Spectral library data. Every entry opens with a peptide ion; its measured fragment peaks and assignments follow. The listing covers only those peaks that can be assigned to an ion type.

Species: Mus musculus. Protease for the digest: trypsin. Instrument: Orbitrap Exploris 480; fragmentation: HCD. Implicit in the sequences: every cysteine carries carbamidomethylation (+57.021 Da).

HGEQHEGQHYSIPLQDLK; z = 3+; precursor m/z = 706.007
110.071	93	Imm-H
129.102	100	y1-18
130.086	17	y1-17
147.113	37	y1
260.197	25	y2
375.224	13	y3
452.186	16	b4
454.228	30	int(PLQD)
520.718	21	b9^2
636.759	34	b11-18^2
645.760	14	b11^2
693.303	21	b12-18^2
713.419	45	y6
903.369	18	b8
913.538	13	y8
928.922	12	b16^2
ID confidence: high

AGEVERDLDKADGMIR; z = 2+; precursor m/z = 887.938
175.119	31	y1
258.108	9	b3
271.175	3	y2-17
476.264	100	y4
591.292	5	y5
642.318	6	b6
645.334	16	y11^2
662.323	5	y6
757.348	13	b7
759.388	17	y13^2
790.423	65	y7
870.424	12	b8
878.939	26	parent-18^2
879.429	62	parent-17^2
905.452	5	y8
985.456	71	b9
1018.532	13	y9
1113.544	4	b10
1115.548	4	y10-18
1133.562	10	y10
1299.615	65	b12
1572.773	5	a15
1600.766	6	b15
ID confidence: very high

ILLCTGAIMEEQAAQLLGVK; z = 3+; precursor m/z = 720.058
129.066	17	int(GA)
129.102	38	y1-18
130.086	29	y1-17
147.113	53	y1
199.180	49	a2
200.103	19	int(QA)
227.175	54	b2
233.095	15	int(ME-28)
240.098	23	int(EQ-18)
241.081	24	int(EE-18)
258.109	16	int(EQ)
259.091	20	int(EE)
261.090	35	int(ME)
271.140	17	int(QAA)
303.202	69	y3
416.287	43	y4
529.371	37	y5
657.428	34	y6
701.402	14	a7
711.392	15	b7-18
728.467	100	y7
729.392	51	b7
799.503	87	y8
842.481	48	b8
910.536	27	y9-17
927.567	39	y9
973.520	20	b9
1056.601	27	y10
1185.649	19	y11
ID confidence: very high

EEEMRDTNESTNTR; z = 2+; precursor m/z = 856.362
175.119	24	y1
578.284	18	y5
662.800	37	y11^2
727.315	18	y12^2
791.835	11	y13^2
792.343	17	y13^2 M+1
821.358	11	y7
847.358	72	parent-18^2
847.857	100	parent-17^2
922.420	17	y8
1037.443	10	y9
1038.451	11	y9 M+1
1134.438	9	b9
ID confidence: very high